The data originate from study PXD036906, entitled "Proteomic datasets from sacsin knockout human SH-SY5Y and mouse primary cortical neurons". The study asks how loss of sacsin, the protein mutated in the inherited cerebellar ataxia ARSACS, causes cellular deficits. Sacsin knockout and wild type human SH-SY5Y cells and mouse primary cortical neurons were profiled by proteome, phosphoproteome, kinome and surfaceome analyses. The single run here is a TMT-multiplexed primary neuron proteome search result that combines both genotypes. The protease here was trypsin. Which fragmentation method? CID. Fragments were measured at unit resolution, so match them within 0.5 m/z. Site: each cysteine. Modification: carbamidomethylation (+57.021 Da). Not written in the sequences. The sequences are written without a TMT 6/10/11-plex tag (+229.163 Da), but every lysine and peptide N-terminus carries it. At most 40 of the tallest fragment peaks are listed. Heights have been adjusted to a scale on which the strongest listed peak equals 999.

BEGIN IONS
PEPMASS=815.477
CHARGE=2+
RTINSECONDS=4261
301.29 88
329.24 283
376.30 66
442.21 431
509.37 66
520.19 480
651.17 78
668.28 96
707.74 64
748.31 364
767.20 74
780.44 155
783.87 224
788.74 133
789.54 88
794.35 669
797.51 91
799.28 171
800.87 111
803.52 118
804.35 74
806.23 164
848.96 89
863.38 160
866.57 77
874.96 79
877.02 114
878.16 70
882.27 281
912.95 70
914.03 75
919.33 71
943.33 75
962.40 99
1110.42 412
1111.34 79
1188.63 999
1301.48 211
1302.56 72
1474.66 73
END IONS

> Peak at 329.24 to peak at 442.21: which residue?
Spacing 112.97 -> leucine or isoleucine (L/I), residue mass 113.08.

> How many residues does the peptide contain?
Its length is 11 residues.

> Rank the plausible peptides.
VLPEVDLDSGK
Certainty: very strong

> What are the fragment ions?
376.30 (y1 +K), 520.19 (y3 +SG), 748.31 (y5 +LD), 863.38 (y6 +D), 962.40 (y7 +V), 1188.63 (y9 +PE), 1301.48 (y10 +L), 651.17 (y10^2), 329.24 (b1 +V), 442.21 (b2 +L), 668.28 (b4 +PE), 882.27 (b6 +VD), 1110.42 (b8 +LD), 806.23 (parent-H2O^2), 1111.34 (b8 isotope), 1302.56 (y10 isotope)

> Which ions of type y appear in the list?
y1, y3, y5, y6, y7, y9 and y10.

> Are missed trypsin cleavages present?
None.

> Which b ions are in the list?
b1, b2, b4, b6 and b8.

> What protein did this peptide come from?
Zinc finger protein 532 (Znf532, Q6NXK2), residues 379 to 389; it is shared, with other genes numbering 1.